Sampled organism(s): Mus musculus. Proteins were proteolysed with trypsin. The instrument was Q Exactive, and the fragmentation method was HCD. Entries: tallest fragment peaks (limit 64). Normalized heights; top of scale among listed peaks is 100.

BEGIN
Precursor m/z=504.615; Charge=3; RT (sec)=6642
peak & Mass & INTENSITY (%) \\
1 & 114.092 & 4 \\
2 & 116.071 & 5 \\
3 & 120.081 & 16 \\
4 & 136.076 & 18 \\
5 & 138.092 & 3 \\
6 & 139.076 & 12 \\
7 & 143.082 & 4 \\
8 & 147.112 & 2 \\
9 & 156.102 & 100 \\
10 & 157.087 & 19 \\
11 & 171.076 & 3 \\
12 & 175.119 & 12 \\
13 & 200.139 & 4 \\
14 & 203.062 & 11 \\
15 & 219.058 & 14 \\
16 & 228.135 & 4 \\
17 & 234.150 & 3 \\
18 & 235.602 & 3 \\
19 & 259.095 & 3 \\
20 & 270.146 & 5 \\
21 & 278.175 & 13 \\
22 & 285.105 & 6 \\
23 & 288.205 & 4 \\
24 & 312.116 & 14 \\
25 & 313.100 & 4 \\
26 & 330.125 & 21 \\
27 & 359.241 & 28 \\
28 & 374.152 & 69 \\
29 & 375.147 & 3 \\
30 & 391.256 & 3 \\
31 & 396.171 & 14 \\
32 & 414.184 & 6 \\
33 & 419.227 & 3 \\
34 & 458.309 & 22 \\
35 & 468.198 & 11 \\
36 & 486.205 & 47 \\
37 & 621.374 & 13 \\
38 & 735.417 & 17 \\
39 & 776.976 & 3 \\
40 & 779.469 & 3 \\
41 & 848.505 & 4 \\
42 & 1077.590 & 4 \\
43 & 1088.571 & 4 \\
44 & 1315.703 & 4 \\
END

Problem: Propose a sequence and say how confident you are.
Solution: STVFGTALNYVALR
Estimated probability: 99%
Also possible: none found

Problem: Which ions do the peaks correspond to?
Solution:
  359.241 y3
  458.309 y4
  136.076 imm. Y
  735.417 y6
  120.081 imm. F
  621.374 y5
  175.119 y1
  270.146 b3-18
  848.505 y7
  288.205 y2
  171.076 b2-18